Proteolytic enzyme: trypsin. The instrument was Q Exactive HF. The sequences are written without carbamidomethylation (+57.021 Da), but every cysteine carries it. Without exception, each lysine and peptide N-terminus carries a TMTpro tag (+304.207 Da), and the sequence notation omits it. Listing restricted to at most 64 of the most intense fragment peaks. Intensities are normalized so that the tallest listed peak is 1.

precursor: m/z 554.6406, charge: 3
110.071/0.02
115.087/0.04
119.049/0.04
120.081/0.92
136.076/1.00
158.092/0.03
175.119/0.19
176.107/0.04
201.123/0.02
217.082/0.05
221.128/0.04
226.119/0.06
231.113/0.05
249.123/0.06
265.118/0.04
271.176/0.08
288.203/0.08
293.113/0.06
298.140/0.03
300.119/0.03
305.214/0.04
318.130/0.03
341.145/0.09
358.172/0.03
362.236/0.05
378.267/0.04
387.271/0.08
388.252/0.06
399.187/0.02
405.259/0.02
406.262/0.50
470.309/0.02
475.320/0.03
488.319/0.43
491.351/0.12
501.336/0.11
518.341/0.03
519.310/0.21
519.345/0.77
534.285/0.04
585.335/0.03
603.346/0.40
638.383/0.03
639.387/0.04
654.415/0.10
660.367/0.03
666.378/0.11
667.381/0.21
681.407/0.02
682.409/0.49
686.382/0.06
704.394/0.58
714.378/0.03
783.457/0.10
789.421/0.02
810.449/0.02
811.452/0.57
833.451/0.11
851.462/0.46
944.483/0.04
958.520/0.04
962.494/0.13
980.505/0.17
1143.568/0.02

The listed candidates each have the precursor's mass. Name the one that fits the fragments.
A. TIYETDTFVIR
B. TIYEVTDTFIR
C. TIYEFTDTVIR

The answer is C. How many b and y ions does each candidate match? 10 for A, 9 for B and 14 for C.

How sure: 0.99
Peaks accounted for: Imm-F (120.081) | Imm-Y (136.076) | y1-NH3 (158.092) | y1 (175.119) | internal-TV (201.123) | internal-TD (217.082) | internal-FT-CO (221.128) | internal-FT-H2O (231.113) | internal-FT (249.123) | internal-YE-CO (265.118) | y2-NH3 (271.176) | y2 (288.203) | internal-YE (293.113) | internal-TDT-H2O (300.119) | tag ion (305.214) | internal-TDT (318.130) | a1 (378.267) | y3 (387.271) | b1 (406.262) | y4-H2O (470.309) | y4 (488.319) | a2 (491.351) | b2-H2O (501.336) | b2 (519.345) | y5-H2O (585.335) | y5 (603.346) | a3 (654.415) | b3 (682.409) | y6-H2O (686.382) | y6 (704.394) | a4 (783.457) | b4 (811.452) | y7-H2O (833.451) | y7 (851.462) | b5 (958.520) | y8-H2O (962.494) | y8 (980.505) | y9 (1143.568)